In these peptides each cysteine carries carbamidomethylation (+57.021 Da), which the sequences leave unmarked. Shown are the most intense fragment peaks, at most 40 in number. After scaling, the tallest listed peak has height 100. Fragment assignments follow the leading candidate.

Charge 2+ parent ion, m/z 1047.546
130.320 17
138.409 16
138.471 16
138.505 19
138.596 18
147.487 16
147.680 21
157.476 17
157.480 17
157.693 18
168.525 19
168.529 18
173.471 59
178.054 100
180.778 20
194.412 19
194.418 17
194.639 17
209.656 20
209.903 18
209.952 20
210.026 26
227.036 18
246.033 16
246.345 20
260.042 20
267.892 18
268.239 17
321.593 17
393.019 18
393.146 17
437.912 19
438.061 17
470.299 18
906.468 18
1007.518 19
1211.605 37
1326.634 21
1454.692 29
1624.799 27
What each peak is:
mz,ion
906.468,y10
1007.518,y11
1211.605,y13
1326.634,y14
1454.692,y15
1624.799,y17
470.299,b4
Putative peptide: KEVIGLQDGFTTGLASAGSSR
Assignment confidence: strong, 90%
Alternative assignments: -
Share of listed intensity explained: 19%
Bonds covered: 6 of 20
Measured neutral mass: 2093.077 Da
Stretches of unproven order: K1-I4, G5-L6, G9-F10, T12-R21

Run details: This sample is of Candidatus Kuenenia stuttgartensis origin. Sample conditions: run type: fraction series; strain: CSTR1; material: cell extract; extract: size exclusion fraction F4 (0.5 mL); fraction: F4. Protease: trypsin. Precursors were fragmented using HCD; instrument: Orbitrap Fusion.